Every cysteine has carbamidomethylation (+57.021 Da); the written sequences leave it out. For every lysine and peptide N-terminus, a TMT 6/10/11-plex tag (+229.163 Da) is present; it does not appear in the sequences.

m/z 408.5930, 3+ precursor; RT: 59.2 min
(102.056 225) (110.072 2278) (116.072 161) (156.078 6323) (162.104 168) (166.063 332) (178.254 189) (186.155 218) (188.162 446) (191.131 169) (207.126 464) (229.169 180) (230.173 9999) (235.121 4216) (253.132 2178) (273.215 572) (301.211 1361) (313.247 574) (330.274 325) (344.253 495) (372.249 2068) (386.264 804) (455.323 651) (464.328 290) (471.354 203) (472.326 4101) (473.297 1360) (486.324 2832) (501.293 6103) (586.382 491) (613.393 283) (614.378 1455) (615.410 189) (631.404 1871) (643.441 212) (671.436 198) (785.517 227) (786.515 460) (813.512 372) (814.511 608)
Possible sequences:
1. AAELKPH, confident, 99%
Theoretical neutral mass: 1222.7440 Da | From protein: Uncharacterized protein (Dhaf_4438, B8FVP1) | Organism: Desulfitobacterium hafniense | Measured neutral mass: 1222.757 Da | Order taken from the database: none
Fragment annotation: 102.06 [immonium E] | 110.07 [immonium H] | 156.08 [y1] | 230.17 [whole tag] | 235.12 [y2-H2O] | 253.13 [y2] | 273.22 [a1] | 301.21 [b1] | 344.25 [a2] | 372.25 [b2] | 455.32 [internal KP] | 471.35 [internal LK] | 473.30 [a3] | 486.32 [b5 2+] | 501.29 [b3] | 586.38 [a4] | 614.38 [b4] | 671.44 [internal AELK]

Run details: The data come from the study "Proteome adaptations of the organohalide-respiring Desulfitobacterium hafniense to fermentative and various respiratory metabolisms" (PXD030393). The sample comes from Desulfitobacterium hafniense DCB-2. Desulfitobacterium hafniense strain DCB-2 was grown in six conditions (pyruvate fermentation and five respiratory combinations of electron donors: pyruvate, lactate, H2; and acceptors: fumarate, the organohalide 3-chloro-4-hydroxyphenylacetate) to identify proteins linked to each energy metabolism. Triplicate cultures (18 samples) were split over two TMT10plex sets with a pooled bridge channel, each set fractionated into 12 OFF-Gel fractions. Recorded for this sample: strain: DCB-2; material: cells; extract: OFF-Gel peptide fraction; fraction: 10. enzyme=trypsin. Run on Orbitrap Fusion Lumos, fragmented with HCD.